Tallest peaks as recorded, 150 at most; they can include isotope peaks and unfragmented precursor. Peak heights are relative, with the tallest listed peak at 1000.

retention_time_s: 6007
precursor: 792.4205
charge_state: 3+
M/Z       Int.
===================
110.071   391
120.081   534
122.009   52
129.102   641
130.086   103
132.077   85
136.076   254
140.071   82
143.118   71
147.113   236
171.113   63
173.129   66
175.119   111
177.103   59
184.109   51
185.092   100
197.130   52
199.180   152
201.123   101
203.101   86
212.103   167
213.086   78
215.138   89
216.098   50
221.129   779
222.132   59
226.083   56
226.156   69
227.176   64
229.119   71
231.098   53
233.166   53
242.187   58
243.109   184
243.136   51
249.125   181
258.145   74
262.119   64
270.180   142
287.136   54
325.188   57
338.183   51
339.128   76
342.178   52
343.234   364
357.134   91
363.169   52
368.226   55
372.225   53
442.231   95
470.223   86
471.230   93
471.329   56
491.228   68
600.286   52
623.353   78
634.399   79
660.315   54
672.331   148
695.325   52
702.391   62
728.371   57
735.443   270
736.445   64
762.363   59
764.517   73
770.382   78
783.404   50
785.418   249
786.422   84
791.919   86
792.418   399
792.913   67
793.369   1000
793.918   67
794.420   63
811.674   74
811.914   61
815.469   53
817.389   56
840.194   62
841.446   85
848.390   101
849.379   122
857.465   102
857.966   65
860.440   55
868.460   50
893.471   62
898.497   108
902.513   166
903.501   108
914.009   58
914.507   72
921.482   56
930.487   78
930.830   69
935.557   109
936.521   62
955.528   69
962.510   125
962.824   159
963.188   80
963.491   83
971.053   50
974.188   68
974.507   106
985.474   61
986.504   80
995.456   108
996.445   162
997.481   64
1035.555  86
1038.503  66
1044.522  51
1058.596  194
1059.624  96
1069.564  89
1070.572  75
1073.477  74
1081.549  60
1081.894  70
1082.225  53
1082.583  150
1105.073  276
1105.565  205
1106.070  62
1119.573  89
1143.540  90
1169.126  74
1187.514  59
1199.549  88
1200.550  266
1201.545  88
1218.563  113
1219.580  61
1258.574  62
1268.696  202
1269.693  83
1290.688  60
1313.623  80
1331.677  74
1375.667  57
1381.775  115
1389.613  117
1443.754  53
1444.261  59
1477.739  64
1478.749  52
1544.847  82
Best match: DRAETVIIGGGC[Methylthio]VGVSLAYHLAK (90%)
Theoretical neutral mass: 2374.2137 Da | Mass error: +10.9 ppm | Share of listed intensity explained: 24% | Cleavages seen: 12 of 22 | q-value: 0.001 | Protein's organism: Rattus norvegicus | Order not fixed by the main ion series: D1-T5, G14-V15, A18-A22
Explained peaks: 147.113 y1 | 702.391 y6 | 815.469 y7 | 902.513 y8 | 1058.596 y10 | 1477.739 y15 | 287.136 b5++ | 672.331 b6 | 785.418 b7 | 898.497 b8 | 955.528 b9 | 1069.564 b11 | 1218.563 b12 | 129.102 y1-H2O | 130.086 y1-NH3 | 201.123 y2-NH3 | 893.471 y18-NH3++ | 1200.550 b12-H2O | 792.418 parent+++ | 110.071 imm H | 136.076 imm Y | 786.422 b7 M+1 | 1070.572 b11 M+1 | 1201.545 b12-H2O M+1 | 1478.749 y15 M+1
Another precursor seems to contribute: LGVLGFFSTGDQNAR, charge 2, m/z 791.41; its peaks: 171.113 b2 | 175.119 y1 | 270.180 b3 | 848.390 y8 | 995.456 y9 | 1199.549 y11

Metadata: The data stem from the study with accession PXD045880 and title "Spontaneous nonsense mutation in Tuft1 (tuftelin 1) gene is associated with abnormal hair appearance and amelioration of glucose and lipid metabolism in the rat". Sample from Rattus norvegicus. Sample conditions: strain: BXH6 recombinant inbred; material: liver; genotype: wild type. enzyme=trypsin. The instrument in this experiment was Orbitrap Exploris 480; ions were fragmented by HCD.